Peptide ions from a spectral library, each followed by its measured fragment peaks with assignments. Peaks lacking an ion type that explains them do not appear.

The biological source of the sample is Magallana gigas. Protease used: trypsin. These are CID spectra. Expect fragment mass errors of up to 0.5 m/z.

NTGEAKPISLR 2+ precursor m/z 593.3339
(216.12,3) = b2
(375.35,3) = y3
(384.22,3) = b4-H2O
(402.26,5) = b4
(455.27,6) = b5-H2O
(473.08,4) = b5
(486.11,25) = y9^2
(536.52,9) = y10^2
(583.54,16) = b6-H2O
(584.78,100) = p-H2O^2
(585.47,68) = y5
(586.53,17) = y5 M+1
(713.50,14) = y6
(714.59,4) = y6 M+1
(784.62,22) = y7
(785.67,8) = y7 M+1
(913.63,3) = y8
(970.54,8) = y9
(971.73,4) = y9 M+1
(1011.67,3) = b10
Confidence: near certain

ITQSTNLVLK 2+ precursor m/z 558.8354
(187.16,4) = a2
(215.12,9) = b2
(260.25,7) = y2
(325.30,7) = b3-H2O
(359.43,6) = y3
(430.31,4) = b4
(442.94,38) = y8-H2O^2
(451.89,43) = y8^2
(502.44,24) = y9^2
(549.96,100) = p-H2O^2
(586.53,7) = y5
(687.47,13) = y6
(774.48,44) = y7
(775.62,4) = y7 M+1
(840.42,4) = b8-NH3
(857.50,7) = b8
(884.51,4) = y8-H2O
(885.56,6) = y8-NH3
(902.56,53) = y8
(903.55,5) = y8 M+1
(970.58,8) = b9
(1003.55,4) = y9
Confidence: near certain

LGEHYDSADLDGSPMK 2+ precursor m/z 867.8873
(375.39,21) = y3
(437.30,14) = b4
(501.32,18) = y5-H2O
(519.29,50) = y5
(520.27,8) = y5 M+1
(600.28,28) = b5
(634.32,15) = y6
(715.39,36) = b6
(716.49,9) = b6 M+1
(718.57,100) = y13^2
(747.45,40) = y7
(748.46,11) = y7 M+1
(802.39,11) = b7
(811.49,22) = y15^2
(855.47,7) = b8-H2O
(859.01,56) = p-H2O^2
(933.47,13) = y9
(970.54,7) = b9-H2O
(988.37,42) = b9
(989.36,13) = b9 M+1
(1020.46,39) = y10
(1021.49,9) = y10 M+1
(1101.50,17) = b10
(1102.55,8) = b10 M+1
(1135.50,57) = y11
(1136.61,20) = y11 M+1
(1198.45,8) = b11-H2O
(1216.45,78) = b11
(1217.44,30) = b11 M+1
(1298.53,43) = y12
(1299.56,19) = y12 M+1
(1342.49,14) = b13-H2O
(1360.54,36) = b13
(1361.61,9) = b13 M+1
Confidence: near certain